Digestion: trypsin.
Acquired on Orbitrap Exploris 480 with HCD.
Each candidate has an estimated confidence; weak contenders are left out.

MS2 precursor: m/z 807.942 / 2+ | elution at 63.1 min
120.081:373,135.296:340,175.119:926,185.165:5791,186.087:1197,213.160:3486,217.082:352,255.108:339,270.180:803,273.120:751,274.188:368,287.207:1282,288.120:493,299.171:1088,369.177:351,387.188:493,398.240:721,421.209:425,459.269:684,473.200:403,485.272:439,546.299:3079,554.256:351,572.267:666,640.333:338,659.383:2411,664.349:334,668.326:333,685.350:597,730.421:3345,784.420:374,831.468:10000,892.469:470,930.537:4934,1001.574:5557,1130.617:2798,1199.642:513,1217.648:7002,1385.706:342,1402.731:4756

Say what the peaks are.
831.47 [y8], 1217.65 [y12], 185.17 [a2], 1001.57 [y10], 930.54 [y9], 1402.73 [y14], 213.16 [b2], 730.42 [y7], 546.30 [y5], 1130.62 [y11], 659.38 [y6], 186.09 [int(GQ)], 299.17 [int(IGQ)], 175.12 [y1], 270.18 [b3], 273.12 [int(GQS)], 398.24 [b4], 459.27 [y4], 685.35 [b7], 1199.64 [y12-H2O], 288.12 [int(SEA)], 387.19 [int(SEAV)], 485.27 [b5], 784.42 [b8], 274.19 [y2], 217.08 [int(SE)], 1385.71 [y14-NH3], 255.11 [int(GQS-H2O)], 664.35 [y13-H2O^2], 668.33 [b7-NH3]

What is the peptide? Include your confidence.
VIGQSEAVTAISNAVR
Confidence: confident

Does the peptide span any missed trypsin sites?
It has none.

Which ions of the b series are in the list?
b2, b3, b4, b5, b7 and b8.

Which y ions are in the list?
y1, y2, y4, y5, y6, y7, y8, y9, y10, y11, y12 and y14.